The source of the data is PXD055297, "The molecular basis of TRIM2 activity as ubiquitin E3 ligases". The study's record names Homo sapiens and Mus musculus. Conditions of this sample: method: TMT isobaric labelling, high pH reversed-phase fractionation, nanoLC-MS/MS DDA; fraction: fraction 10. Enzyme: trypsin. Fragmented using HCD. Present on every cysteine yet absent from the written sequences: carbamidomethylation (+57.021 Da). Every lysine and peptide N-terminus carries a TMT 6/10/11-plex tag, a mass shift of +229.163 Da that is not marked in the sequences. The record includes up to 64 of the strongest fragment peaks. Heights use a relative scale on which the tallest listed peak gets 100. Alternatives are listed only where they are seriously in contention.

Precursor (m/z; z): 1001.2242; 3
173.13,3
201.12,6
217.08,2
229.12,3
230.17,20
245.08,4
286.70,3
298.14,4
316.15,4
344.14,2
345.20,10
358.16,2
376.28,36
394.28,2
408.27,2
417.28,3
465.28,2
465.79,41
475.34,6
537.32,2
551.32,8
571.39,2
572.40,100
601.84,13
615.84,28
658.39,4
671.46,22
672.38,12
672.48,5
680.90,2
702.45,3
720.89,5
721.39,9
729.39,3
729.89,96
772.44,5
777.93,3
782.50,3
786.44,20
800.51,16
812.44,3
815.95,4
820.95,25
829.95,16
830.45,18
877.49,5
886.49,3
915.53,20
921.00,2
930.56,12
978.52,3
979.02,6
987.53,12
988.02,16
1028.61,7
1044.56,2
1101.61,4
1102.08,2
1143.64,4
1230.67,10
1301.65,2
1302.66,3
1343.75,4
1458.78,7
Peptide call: DKLDGNELDLSLSDLN(deam)EVPVK
Match confidence: 0.80
Alternative assignments: DKLDGNELDLSLSDLNEVPVK picked at isotope +1 (0.20)
Deamidation and a 13C precursor both add about 1 Da.
Measured neutral mass: 3000.651 Da
Assignments for the first candidate:
y1	376.28
y2	475.34
y3	572.40
y3^2	286.70
y4	671.46
y5	800.51
y6	915.53
y7	1028.61
y8	1143.64
y12^2	772.44
b1	345.20
b2	702.45
b3^2	408.27
b4	930.56
b4^2	465.79
b6^2	551.32
b7	1230.67
b7^2	615.84
b8	1343.75
b8^2	672.38
b9	1458.78
b9^2	729.89
b10^2	786.44
b11^2	829.95
b12^2	886.49
b14^2	987.53
y5-18	782.50
b9-18^2	720.89
b9-17^2	721.39
b10-17^2	777.93
b11-18^2	820.95
b12-18^2	877.49
b13-18^2	921.00
b14-18^2	978.52
b14-17^2	979.02
internal LS-28	173.13
internal LS	201.12
internal N(deam)E-28	217.08
internal LD	229.12
internal N(deam)E	245.08
internal DLS-18	298.14
internal DLS	316.15
internal DLN(deam)	344.14
internal ELD	358.16
whole tag	230.17
b11^2 13C	830.45
b14^2 13C	988.02